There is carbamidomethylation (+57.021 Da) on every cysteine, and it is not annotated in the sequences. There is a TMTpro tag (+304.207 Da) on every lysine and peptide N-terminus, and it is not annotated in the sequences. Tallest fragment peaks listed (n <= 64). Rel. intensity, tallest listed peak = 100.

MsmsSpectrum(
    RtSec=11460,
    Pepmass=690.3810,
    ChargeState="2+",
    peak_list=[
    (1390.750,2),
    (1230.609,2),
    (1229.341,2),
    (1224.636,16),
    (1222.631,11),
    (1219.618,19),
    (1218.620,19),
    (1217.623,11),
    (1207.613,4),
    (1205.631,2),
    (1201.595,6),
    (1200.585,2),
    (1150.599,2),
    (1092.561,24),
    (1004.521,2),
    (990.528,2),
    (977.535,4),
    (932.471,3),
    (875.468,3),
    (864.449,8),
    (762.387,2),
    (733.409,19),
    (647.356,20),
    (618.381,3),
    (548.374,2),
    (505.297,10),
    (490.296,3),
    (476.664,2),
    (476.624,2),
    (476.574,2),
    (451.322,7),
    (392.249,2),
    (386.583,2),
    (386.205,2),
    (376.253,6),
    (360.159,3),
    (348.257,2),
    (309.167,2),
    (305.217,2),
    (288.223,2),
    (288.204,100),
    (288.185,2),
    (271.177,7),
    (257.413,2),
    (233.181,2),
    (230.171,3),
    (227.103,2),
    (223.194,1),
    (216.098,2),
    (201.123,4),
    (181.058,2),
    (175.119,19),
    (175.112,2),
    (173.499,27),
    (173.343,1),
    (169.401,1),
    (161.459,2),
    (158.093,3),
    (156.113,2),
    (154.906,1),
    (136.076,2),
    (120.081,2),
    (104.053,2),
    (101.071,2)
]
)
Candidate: AEIDMLDIR
Conf.: 0.99
Modifications: only the fixed ones
Molecular formula: C53[13C]7H103N13[15N]2O19S
Precursor mass error: +1.7 ppm
Explained intensity: 56%
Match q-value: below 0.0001
Species: Mus musculus
Observed mass: 1378.747 Da
Order not shown by the fragments: none
Peak annotations: 288.204 y2 | 1092.561 b7 | 647.356 y5 | 175.119 y1 | 733.409 b4 | 505.297 b2 | 864.449 b5 | 271.177 y2-17 | 376.253 b1 | 977.535 b6 | 618.381 b3 | 158.093 y1-17 | 875.468 y7 | 360.159 internal IDM | 348.257 a1 | 104.053 M immonium | 1004.521 y8 | 386.205 y3-17 | 762.387 y6 | 305.217 tag ion

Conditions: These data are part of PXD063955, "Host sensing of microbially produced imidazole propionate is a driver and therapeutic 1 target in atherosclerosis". Material from Mus musculus was analysed. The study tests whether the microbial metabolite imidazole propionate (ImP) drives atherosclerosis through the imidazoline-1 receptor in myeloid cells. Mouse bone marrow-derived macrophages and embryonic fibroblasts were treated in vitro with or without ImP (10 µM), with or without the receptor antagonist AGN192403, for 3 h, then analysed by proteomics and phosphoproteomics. The sample was digested using trypsin. Instrument: Orbitrap Fusion, HCD.